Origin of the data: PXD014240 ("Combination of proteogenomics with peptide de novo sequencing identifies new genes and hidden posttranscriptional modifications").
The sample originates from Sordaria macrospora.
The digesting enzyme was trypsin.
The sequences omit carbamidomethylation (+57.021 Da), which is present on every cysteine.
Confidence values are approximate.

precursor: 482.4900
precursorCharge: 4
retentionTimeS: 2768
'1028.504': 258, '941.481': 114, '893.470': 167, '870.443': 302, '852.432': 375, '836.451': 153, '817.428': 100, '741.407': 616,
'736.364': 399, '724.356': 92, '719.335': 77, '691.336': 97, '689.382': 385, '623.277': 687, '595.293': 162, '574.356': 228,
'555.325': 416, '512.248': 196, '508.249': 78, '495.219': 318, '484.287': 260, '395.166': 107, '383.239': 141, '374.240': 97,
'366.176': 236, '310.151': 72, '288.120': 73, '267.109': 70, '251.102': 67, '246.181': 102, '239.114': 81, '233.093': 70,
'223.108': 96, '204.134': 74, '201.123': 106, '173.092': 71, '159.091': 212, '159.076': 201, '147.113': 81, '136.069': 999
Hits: {"DIHEQLYSAEWATHVK": 0.99}
Modifications: none
Chemical formula: C87H127N23O27
Theoretical neutral mass: 1925.9272 Da
Mass error: +1.9 ppm
Cleavages seen: 13 of 15
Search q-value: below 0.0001
Species: Sordaria macrospora
Order not shown by the fragments: D1-H3
Peaks accounted for: 147.113 -> y1 | 159.076 -> internal SA | 159.091 -> immonium W | 173.092 -> internal AT | 201.123 -> a2 | 223.108 -> internal YS-CO | 233.093 -> internal YS-H2O | 239.114 -> internal TH | 246.181 -> y2 | 251.102 -> internal YS | 267.109 -> internal HE | 288.120 -> internal SAE | 310.151 -> internal ATH | 366.176 -> b3 | 383.239 -> y3 | 395.166 -> internal HEQ | 484.287 -> y4 | 495.219 -> b4 | 508.249 -> internal IHEQ | 555.325 -> y5 | 623.277 -> b5 | 719.335 -> b6-NH3 | 736.364 -> b6 | 741.407 -> y6 | 852.432 -> y7-H2O | 870.443 -> y7 | 941.481 -> y8 | 1028.504 -> y9